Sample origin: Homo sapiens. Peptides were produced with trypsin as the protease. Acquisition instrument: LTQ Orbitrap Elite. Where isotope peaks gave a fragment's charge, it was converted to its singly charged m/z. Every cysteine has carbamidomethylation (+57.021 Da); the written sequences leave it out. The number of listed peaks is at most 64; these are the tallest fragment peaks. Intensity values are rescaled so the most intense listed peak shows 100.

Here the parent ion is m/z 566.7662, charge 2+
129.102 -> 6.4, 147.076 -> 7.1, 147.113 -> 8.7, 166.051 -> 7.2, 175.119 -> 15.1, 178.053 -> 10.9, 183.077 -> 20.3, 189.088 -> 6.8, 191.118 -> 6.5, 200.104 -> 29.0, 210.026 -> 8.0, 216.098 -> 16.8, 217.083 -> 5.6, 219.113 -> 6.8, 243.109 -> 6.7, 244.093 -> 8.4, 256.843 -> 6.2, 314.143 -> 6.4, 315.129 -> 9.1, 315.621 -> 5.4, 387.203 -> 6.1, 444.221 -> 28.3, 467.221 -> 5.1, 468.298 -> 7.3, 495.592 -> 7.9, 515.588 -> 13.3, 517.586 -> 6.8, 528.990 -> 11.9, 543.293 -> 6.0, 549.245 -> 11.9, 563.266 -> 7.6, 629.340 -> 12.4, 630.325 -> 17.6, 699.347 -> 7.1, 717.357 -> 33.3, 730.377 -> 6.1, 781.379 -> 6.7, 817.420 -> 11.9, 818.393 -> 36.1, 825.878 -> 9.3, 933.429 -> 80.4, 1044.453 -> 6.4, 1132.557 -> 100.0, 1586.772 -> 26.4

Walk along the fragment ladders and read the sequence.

Converting the precursor at m/z 566.7662 (2+) to neutral mass gives 1131.518 Da.

Here is the y series, read from the C-terminus and starting from water plus a proton (19.018):
y1 175.119: +156.101 = R
y3 387.203: +212.084 = a gap (could be D + P, in either order)
y4 444.221: +57.018 = G
y5 543.293: +99.072 = V
y6 630.325: +87.032 = S
y7 717.357: +87.032 = S
y8 818.393: +101.036 = T
y9 933.429: +115.036 = D
From the last y ion to the whole peptide (MH+): 199.10 = a gap (could be A + Q, in either order)

With a proton (1.007) as the starting point, the b ladder from the N-terminus reads:
b2 200.104: +199.097 = a gap (could be A + Q, in either order)
b3 315.129: +115.025 = D

Partial sequence: {199.097}DTSSVG{212.084}R.

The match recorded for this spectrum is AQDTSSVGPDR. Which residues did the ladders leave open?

AQ weighs 199.096, for the gap of 199.097.
PD weighs 212.080, for the gap of 212.084.
The whole peptide comes to 1131.516 Da, against 1131.518 measured.

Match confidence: very high
Ions assigned: 175.119 (y1), 183.077 (b2-NH3), 189.088 (internal TS), 200.104 (b2), 216.098 (internal QD-CO), 217.083 (internal DT), 244.093 (internal QD), 315.129 (b3), 387.203 (y3), 444.221 (y4), 467.221 (y9^2+), 543.293 (y5), 630.325 (y6), 699.347 (y7-H2O), 717.357 (y7), 818.393 (y8), 933.429 (y9), 1044.453 (y10-NH3)